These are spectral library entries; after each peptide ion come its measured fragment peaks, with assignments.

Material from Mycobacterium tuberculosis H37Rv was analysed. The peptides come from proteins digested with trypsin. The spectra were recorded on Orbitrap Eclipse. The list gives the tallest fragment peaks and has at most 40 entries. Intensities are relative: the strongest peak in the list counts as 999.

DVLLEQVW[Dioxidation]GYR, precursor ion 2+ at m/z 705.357
(120.081 79)
(129.102 41)
(136.076 84) "imm Y"
(159.078 37)
(175.119 151) "y1+"
(181.061 37)
(185.165 40)
(187.108 568) "a2+"
(199.180 155) "internal LL-CO"
(215.103 536) "b2+"
(215.140 43) "internal LE-CO"
(227.176 97) "internal LL"
(243.134 69) "internal LE"
(262.086 60)
(283.166 48)
(328.187 475) "b3+"
(356.219 40) "internal LLE"
(371.193 39) "internal LEQ"
(395.205 124) "y3+"
(441.271 55) "b4+"
(501.278 85)
(502.331 36)
(538.355 43)
(596.250 175) "y4-NH3+"
(604.272 50)
(613.274 206) "y4+"
(712.342 273) "y5+"
(738.390 42)
(822.393 57)
(823.378 77) "y6-NH3+"
(840.401 531) "y6+"
(937.458 42)
(938.459 52)
(951.430 145) "y7-H2O+"
(969.441 999) "y7+"
(1008.491 38)
(1064.515 42) "y8-H2O+"
(1082.524 715) "y8+"
(1164.544 41)
(1195.607 241) "y9+"
Posterior probability: 0.90

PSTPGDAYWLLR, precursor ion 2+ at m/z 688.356
(130.065 54)
(139.087 30)
(157.097 77) "a2+"
(167.081 235) "b2-H2O+"
(175.119 79) "y1+"
(185.092 104) "b2+"
(187.108 38)
(201.123 33)
(215.103 34)
(215.139 53)
(219.134 43)
(227.175 42) "internal LL"
(238.119 32)
(243.134 118)
(268.130 283) "b3-H2O+"
(270.109 50) "internal PGD"
(286.140 67) "b3+"
(288.203 37) "y2+"
(328.187 35)
(338.208 54)
(341.146 33) "internal PGDA"
(356.219 141)
(357.222 155)
(401.288 45) "y3+"
(470.306 32)
(545.789 270) "y9++"
(587.306 85) "y10-H2O++"
(587.381 42)
(596.313 57) "y10++"
(750.430 108) "y5+"
(806.393 31)
(821.468 249) "y6+"
(935.435 40)
(936.485 129)
(993.515 232) "y8+"
(1048.519 32)
(1090.566 999) "y9+"
(1164.579 34)
(1191.615 120) "y10+"
(1278.645 176) "y11+"
Posterior probability: 0.99

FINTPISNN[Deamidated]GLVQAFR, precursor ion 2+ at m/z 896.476
(120.081 577) "imm F"
(136.076 141)
(157.133 155)
(159.091 179)
(175.119 190) "y1+"
(181.661 172)
(183.149 165)
(219.149 204)
(233.165 377) "a2+"
(246.156 146)
(247.145 172)
(261.160 206) "b2+"
(375.203 244) "b3+"
(417.693 397)
(521.286 144) "y4+"
(552.777 138)
(658.854 219) "y12++"
(770.380 823)
(790.459 546) "y7+"
(834.379 783)
(882.441 137)
(905.486 243) "y8+"
(933.441 265)
(940.373 307)
(997.437 242)
(1007.479 149)
(1019.525 219) "y9+"
(1080.508 142)
(1098.517 245)
(1104.543 583)
(1106.560 612) "y10+"
(1167.541 191)
(1168.553 203)
(1231.542 161)
(1232.548 165)
(1238.581 183)
(1239.587 199)
(1271.515 132)
(1284.601 179)
(1316.698 999) "y12+"
Posterior probability: 0.99